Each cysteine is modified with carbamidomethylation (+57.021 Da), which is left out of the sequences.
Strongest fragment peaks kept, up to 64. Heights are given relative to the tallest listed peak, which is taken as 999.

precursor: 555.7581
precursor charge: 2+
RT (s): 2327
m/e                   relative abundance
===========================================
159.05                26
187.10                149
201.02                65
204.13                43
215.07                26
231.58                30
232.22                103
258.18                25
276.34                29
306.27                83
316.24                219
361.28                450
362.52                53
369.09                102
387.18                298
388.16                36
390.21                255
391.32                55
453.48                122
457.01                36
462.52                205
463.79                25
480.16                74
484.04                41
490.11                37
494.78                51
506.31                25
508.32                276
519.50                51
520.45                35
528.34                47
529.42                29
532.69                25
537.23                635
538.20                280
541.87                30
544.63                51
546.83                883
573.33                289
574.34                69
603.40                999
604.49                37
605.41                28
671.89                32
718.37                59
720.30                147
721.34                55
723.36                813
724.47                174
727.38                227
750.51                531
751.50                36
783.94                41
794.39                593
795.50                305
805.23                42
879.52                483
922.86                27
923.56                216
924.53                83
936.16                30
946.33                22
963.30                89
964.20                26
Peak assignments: y(2) +MR at 306.27, y(4) +SL at 506.31, y(5) +P at 603.40, y(6) +F at 750.51, y(7) +E at 879.52, b(2) +CA at 232.22, b(3) +E at 361.28, b(4) +F at 508.32, a(2) at 204.13, prec-H2O²⁺ at 546.83, y(5) M+1 at 604.49, y(6) M+1 at 751.50
Candidate sequences:
* CAEFPSLMR (confident)
Molecular formula: C47H75N13O14S2; Calculated monoisotopic mass: 1109.4998 Da; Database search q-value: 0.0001; Neutral mass: 1109.502 Da

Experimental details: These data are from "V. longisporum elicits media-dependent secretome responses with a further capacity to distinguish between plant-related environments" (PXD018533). This one is from Verticillium longisporum. Cleavage enzyme: trypsin. Fragment spectra were generated by CID and measured on LTQ Orbitrap Velos. Expect fragment mass errors of up to 0.5 m/z.